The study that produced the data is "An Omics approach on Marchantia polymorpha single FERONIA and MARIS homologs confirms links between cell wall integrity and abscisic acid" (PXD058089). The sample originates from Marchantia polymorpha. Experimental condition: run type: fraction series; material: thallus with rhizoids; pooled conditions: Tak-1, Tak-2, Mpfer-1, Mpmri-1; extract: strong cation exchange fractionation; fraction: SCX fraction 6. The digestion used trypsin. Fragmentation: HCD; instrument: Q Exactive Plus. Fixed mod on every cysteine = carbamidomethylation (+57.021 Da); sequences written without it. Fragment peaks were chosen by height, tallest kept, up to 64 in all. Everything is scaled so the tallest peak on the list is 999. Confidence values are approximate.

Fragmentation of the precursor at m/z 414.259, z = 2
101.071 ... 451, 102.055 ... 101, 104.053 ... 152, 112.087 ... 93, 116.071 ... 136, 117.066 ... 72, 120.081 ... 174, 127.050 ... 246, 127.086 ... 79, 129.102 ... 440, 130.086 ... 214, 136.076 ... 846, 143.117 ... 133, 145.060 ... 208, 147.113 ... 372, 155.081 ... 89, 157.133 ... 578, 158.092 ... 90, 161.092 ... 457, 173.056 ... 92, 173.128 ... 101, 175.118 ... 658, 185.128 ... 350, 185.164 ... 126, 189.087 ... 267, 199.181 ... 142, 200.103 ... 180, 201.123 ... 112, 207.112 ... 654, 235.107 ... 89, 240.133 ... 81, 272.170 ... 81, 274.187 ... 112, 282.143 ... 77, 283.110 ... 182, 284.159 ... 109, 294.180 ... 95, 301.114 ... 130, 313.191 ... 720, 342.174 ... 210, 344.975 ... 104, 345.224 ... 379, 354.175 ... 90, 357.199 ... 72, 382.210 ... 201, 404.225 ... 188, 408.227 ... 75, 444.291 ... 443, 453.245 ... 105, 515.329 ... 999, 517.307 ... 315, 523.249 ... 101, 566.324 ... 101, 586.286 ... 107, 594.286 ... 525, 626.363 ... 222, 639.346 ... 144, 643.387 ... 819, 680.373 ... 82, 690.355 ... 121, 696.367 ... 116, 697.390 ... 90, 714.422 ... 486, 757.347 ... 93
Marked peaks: immonium Q at 101.07, immonium R-NH3 at 112.09, a_2 at 157.13, y_1-NH3 at 158.09, y_1 at 175.12, b_2 at 185.13, y_2 at 274.19, y_3 at 345.22, y_4 at 444.29, y_5 at 515.33, y_6-NH3 at 626.36, y_6 at 643.39, y_7 at 714.42
Proposed peptide: LAQAVAVR
Confidence: 99%
Matched intensity: 37% | Source protein: Diacylglycerol kinase (Mp_1g28540, A0AAF6AV93) | Protein positions: 612-619 | Species: Marchantia polymorpha | Precursor neutral mass: 826.503 Da
Further peaks fit a co-eluting peptide: AYADNFK/2 at m/z 414.70, with y_1 at 147.11, b_2 at 235.11, y_2 at 294.18, y_3 at 408.23, y_4 at 523.25, y_5 at 594.29, y_6 at 757.35